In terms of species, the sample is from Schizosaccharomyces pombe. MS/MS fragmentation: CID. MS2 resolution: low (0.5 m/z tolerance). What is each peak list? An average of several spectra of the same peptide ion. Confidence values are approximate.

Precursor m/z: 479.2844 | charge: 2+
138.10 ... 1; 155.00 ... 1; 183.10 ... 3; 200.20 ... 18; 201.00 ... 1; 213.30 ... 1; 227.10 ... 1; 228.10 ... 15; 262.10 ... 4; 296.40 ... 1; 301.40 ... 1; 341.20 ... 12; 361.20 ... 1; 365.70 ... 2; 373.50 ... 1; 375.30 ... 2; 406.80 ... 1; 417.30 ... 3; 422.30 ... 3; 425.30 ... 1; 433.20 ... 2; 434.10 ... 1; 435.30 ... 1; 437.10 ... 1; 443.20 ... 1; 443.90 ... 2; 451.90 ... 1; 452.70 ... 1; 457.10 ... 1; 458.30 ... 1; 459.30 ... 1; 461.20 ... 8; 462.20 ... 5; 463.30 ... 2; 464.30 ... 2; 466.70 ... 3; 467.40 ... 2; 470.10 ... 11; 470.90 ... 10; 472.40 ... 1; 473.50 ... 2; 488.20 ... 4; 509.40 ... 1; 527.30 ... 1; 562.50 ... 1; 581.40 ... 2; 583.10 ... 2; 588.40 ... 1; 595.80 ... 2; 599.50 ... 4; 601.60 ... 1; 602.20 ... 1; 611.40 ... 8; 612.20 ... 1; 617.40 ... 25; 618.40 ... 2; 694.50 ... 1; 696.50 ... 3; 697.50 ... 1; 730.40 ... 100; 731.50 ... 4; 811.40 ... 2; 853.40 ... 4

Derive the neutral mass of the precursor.
956.554 Da, obtained as 2 × (m/z − 1.00728).

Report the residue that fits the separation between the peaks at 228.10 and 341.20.
The gap comes to 113.10. The residue that fits is leucine or isoleucine (L/I), residue mass 113.08.

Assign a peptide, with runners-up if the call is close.
NLLELLDK
How sure: very high

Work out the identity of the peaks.
200.20  a2
228.10  b2
262.10  y2
341.20  b3
422.30  y7^2+
488.20  y4
599.50  y5-H2O
617.40  y5
618.40  y5 13C
696.50  b6
697.50  b6 13C
730.40  y6
731.50  y6 13C
811.40  b7

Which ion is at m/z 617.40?
Ion y5 is the peak at m/z 617.40: the last 5 residues (ELLDK), charge 1+.